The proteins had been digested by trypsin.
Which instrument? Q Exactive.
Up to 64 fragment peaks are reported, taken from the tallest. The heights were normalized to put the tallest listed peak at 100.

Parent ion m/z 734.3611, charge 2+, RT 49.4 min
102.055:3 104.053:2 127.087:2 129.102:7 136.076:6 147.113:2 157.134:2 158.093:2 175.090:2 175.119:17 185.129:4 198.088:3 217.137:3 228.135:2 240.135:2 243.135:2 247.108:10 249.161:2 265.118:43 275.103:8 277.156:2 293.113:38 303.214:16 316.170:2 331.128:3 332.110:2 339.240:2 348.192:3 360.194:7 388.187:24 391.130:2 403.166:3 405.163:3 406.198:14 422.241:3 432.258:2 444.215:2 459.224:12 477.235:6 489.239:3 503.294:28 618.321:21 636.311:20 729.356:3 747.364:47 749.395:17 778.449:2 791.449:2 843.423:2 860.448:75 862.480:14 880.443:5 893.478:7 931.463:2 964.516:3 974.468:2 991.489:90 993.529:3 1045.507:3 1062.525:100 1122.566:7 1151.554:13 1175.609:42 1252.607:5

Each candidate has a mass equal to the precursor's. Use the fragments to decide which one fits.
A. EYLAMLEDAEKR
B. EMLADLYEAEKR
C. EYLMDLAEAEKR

EYLAMLEDAEKR, listed as A.

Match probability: 99%
Interpreted peaks: 102.055: a(1), 104.053: imm M, 136.076: imm Y, 157.134: internal-LA-CO, 158.093: y(1)-NH3, 175.119: y(1), 185.129: internal-LA, 243.135: internal-LE, 249.161: internal-YL-CO, 265.118: a(2), 275.103: b(2)-H2O, 277.156: internal-YL, 293.113: b(2), 303.214: y(2), 316.170: internal-LAM, 348.192: internal-YLA, 388.187: b(3)-H2O, 406.198: b(3), 432.258: y(3), 459.224: b(4)-H2O, 477.235: b(4), 503.294: y(4), 618.321: y(5), 729.356: y(6)-H2O, 747.364: y(6), 843.423: y(7)-NH3, 860.448: y(7), 974.468: y(8)-NH3, 991.489: y(8), 1045.507: y(9)-NH3, 1062.525: y(9), 1175.609: y(10)
Looks chimeric with: GSATC[Carbamidomethyl]ELIFENAR [z=2] - 489.239: y(4), 636.311: y(5), 749.395: y(6), 862.480: y(7), 1151.554: y(9), 1252.607: y(10)